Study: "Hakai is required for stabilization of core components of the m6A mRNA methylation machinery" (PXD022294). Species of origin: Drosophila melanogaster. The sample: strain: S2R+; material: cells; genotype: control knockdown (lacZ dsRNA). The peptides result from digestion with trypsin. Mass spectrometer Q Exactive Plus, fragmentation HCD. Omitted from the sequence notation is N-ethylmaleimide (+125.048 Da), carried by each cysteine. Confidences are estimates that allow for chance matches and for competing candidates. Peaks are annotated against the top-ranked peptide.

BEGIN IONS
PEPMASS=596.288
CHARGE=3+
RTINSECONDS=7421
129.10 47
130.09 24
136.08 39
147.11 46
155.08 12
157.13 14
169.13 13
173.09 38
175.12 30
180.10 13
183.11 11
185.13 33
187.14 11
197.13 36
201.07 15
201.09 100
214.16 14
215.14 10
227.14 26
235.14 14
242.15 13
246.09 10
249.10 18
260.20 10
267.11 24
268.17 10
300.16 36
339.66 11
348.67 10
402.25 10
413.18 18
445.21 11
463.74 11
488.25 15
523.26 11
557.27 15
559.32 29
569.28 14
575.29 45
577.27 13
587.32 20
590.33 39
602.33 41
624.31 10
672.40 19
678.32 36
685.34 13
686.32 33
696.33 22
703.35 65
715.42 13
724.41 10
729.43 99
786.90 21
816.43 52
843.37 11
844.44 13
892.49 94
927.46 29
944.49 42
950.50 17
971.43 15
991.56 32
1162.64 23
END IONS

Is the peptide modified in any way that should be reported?
Yes. Modification(s): oxidation on M7.

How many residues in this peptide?
14 residues long.

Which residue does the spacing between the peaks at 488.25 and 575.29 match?
The two peaks differ by 87.04; this matches serine (S), residue mass 87.03.

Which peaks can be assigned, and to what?
y1+ +K 147.11, y2+ +L 260.20, y3+ +C 488.25, y4+ +S 575.29, y5+ +Q 703.35, y6+ +L 816.43, y7+ +Q 944.49, b2+ +EH 267.11, b6+ 696.33, b6++ 348.67, b7+ +M[+15.9949] 843.37, b8+ +Q 971.43, y1-H2O+ 129.10, y1-NH3+ 130.09, y4-H2O+ 557.27, y5-H2O+ 685.34, y5-NH3+ 686.32, y7-NH3+ 927.46, y7-H2O++ 463.74, b2-H2O+ 249.10, b5-H2O+ 577.27, b6-H2O+ 678.32, b6-H2O++ 339.66, b7-H2O++ 413.18

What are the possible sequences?
EHTINTM[+15.9949]QLQSCLK
Est. probability: 0.99

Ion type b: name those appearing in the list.
b2, b6, b7 and b8.